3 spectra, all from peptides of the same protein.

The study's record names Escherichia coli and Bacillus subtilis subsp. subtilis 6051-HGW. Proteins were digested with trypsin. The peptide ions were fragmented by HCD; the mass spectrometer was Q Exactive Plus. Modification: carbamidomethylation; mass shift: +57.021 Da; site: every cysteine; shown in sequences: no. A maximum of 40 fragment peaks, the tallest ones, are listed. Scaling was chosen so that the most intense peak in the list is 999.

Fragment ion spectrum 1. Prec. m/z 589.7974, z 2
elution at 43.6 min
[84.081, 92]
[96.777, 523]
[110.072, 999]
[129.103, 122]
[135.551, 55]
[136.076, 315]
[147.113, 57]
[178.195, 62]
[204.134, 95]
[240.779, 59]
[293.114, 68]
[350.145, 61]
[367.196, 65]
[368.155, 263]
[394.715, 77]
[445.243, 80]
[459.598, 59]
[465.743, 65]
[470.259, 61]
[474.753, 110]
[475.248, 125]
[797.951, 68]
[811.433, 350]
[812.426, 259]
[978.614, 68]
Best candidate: TEHPLAYYGK [very strong, 99%]
Matched peaks: 110.072 (Imm-H); 811.433 (y7); 136.076 (Imm-Y); 368.155 (b3); 129.103 (y1-H2O); 474.753 (y8++); 204.134 (y2); 84.081 (Imm-K-NH3); 445.243 (int PLAY); 367.196 (y3); 350.145 (b3-H2O); 147.113 (y1)

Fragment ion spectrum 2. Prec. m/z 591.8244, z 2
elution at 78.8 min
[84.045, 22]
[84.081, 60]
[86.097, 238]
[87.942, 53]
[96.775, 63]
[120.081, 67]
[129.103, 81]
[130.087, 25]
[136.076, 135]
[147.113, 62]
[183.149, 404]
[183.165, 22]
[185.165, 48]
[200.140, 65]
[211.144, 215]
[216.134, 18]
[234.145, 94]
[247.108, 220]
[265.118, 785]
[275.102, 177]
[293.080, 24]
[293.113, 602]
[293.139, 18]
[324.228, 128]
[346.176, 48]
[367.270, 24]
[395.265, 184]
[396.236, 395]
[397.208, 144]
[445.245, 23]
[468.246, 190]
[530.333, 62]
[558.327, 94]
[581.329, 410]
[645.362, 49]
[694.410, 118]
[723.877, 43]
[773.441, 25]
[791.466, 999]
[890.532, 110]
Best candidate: EYVPILAYSK [very strong, 99%]
Matched peaks: 791.466 (y7); 265.118 (a2); 293.113 (b2); 581.329 (y5); 183.149 (int PI-CO); 396.236 (y7++); 86.097 (Imm-L/I); 211.144 (int PI); 468.246 (y4); 395.265 (int PILA); 275.102 (b2-H2O); 397.208 (y3); 136.076 (Imm-Y); 324.228 (int PIL); 694.410 (y6); 890.532 (y8); 558.327 (int PILAY); 234.145 (y2); 129.103 (y1-H2O); 147.113 (y1); 84.081 (Imm-K-NH3); 645.362 (int PILAYS); 130.087 (y1-NH3); 84.045 (Imm-E-H2O); 216.134 (y2-H2O)

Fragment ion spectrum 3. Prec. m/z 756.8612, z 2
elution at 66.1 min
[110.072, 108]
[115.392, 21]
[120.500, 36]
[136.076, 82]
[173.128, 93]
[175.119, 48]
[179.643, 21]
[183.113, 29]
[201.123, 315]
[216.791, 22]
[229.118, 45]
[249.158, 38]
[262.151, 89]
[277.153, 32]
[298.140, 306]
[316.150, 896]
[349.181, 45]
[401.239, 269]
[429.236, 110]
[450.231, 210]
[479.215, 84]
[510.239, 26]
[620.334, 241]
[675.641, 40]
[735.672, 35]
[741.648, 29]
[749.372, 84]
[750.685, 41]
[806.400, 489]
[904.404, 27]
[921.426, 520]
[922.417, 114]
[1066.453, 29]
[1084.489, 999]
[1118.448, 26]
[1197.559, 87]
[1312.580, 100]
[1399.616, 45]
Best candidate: ISDIYDGEGITSSR [very strong, 99%]
Matched peaks: 1084.489 (y10); 316.150 (b3); 921.426 (y9); 806.400 (y8); 201.123 (b2); 298.140 (b3-H2O); 401.239 (a4); 620.334 (y6); 450.231 (y4); 429.236 (b4); 173.128 (a2); 262.151 (y2); 1197.559 (y11); 749.372 (y7); 479.215 (int SDIY); 136.076 (Imm-Y); 175.119 (y1); 229.118 (int DI); 349.181 (y3); 1399.616 (y13); 249.158 (int IY-CO); 277.153 (int IY); 183.113 (b2-H2O); 904.404 (y9-NH3)

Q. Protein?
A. Phosphopentomutase (drm, P46353, Bacillus subtilis).

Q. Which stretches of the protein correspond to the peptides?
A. TEHPLAYYGK (68-77), ISDIYDGEGITSSR (243-256), EYVPILAYSK (344-353).

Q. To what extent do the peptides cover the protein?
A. They account for 34 of the protein's 394 residues (9%).